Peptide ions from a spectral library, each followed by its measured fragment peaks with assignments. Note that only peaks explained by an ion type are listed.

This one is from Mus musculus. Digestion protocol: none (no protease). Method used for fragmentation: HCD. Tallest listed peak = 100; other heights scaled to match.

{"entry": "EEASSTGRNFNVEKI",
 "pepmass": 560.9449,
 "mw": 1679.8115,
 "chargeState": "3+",
 "ions": [[102.056, 25, "a1"], [120.081, 42, "immonium F"], [132.102, 15, "y1"], [231.098, 62, "a2"], [241.082, 100, "b2-H2O"], [243.171, 14, "y2-NH3"], [259.093, 32, "b2"], [260.197, 81, "y2"], [312.119, 51, "b3-H2O"], [371.229, 16, "y3-H2O"], [389.240, 21, "y3"], [399.152, 23, "b4-H2O"], [488.308, 10, "y4"], [538.797, 22, "y9^2"], [589.320, 33, "y10^2"], [602.352, 10, "y5"], [632.837, 53, "y11^2"], [676.353, 53, "y12^2"], [711.871, 44, "y13^2"]]}
Match confidence: 99%